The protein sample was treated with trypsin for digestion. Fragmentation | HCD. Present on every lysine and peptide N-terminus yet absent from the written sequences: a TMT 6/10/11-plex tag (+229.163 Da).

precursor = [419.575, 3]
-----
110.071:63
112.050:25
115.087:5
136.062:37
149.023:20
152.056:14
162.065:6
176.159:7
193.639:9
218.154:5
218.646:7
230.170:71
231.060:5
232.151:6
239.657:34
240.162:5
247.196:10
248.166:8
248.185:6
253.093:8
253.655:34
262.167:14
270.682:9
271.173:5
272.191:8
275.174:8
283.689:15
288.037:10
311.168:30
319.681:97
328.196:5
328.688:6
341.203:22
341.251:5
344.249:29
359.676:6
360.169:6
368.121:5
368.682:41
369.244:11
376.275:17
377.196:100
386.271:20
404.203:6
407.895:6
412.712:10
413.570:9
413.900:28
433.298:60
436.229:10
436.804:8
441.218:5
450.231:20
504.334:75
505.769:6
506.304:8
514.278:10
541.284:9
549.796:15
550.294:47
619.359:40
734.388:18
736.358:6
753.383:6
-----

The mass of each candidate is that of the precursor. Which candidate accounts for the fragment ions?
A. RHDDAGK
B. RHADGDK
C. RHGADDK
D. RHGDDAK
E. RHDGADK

Answer: A, RHDDAGK. In terms of matched b and y ions, the counts are 14 for A, 7 for B, 7 for C, 7 for D and 9 for E.

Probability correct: 0.90
Annotated peaks:
| m/z | ion |
|---|---|
| 110.071 | immonium H |
| 193.639 | b1^2 |
| 230.170 | cleaved tag |
| 231.060 | internal-DD |
| 253.093 | internal-HD |
| 253.655 | b2-NH3^2 |
| 262.167 | b2^2 |
| 311.168 | b3-NH3^2 |
| 319.681 | b3^2 |
| 368.121 | internal-HDD |
| 368.682 | b4-NH3^2 |
| 376.275 | y1 |
| 377.196 | b4^2 |
| 386.271 | b1 |
| 404.203 | b5-NH3^2 |
| 412.712 | b5^2 |
| 413.570 | parent-H2O^3 |
| 413.900 | parent-NH3^3 |
| 433.298 | y2 |
| 436.229 | y6^2 |
| 441.218 | b6^2 |
| 504.334 | y3 |
| 506.304 | b2-NH3 |
| 619.359 | y4 |
| 734.388 | y5 |
| 736.358 | b4-NH3 |
| 753.383 | b4 |